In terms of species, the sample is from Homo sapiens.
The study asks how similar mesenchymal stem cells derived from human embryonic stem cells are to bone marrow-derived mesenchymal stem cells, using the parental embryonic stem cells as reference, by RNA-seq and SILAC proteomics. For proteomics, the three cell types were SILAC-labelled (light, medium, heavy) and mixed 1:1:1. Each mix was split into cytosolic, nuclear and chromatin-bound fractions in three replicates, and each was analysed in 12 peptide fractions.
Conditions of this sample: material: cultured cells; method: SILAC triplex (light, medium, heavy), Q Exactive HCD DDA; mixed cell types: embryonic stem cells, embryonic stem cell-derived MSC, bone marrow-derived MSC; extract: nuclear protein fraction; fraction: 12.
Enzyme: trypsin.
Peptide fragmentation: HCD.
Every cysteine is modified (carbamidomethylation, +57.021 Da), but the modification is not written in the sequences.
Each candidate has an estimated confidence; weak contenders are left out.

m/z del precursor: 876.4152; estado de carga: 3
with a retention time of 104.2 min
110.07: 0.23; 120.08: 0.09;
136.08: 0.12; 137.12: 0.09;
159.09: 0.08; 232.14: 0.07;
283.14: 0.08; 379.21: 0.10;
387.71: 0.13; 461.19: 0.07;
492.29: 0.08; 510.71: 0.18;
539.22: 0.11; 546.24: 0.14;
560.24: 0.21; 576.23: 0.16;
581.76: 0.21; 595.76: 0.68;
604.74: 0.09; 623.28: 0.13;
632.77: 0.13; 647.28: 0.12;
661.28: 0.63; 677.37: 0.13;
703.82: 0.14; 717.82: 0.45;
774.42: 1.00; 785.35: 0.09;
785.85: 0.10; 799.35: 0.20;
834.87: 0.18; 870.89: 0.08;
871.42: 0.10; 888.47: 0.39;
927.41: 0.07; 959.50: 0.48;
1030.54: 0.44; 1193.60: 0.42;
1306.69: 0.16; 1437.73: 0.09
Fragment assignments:
232.14: y2+ +GR
379.21: y3+ +F
492.29: y4+ +L
677.37: y6+ +GQ
774.42: y7+ +P
387.71: y7++
888.47: y8+ +N
959.50: y9+ +A
1030.54: y10+ +A
1193.60: y11+ +Y
1306.69: y12+ +L
1437.73: y13+ +M
560.24: b10++
595.76: b11++ +A
661.28: b12++ +M
717.82: b13++ +L
799.35: b14++ +Y
834.87: b15++ +A
927.41: b17++ +AN
283.14: internal ANP
110.07: imm(H)
120.08: imm(F)
136.08: imm(Y)
159.09: imm(W)
Peptide call: LGPGWSHSCHAMLYAANPGQLFGR (confident, 99%)
Mods: only the fixed ones
Chemical formula: C117H171N35O31S2
Theoretical neutral mass: 2626.2322 Da
Precursor error: -3.2 ppm
Intensity explained: 77%
Cleavages seen: 12 of 23
Organism: Homo sapiens
Measured neutral mass: 2626.224 Da
Residues the ladder does not order: L1-H10, G19-Q20, G23-R24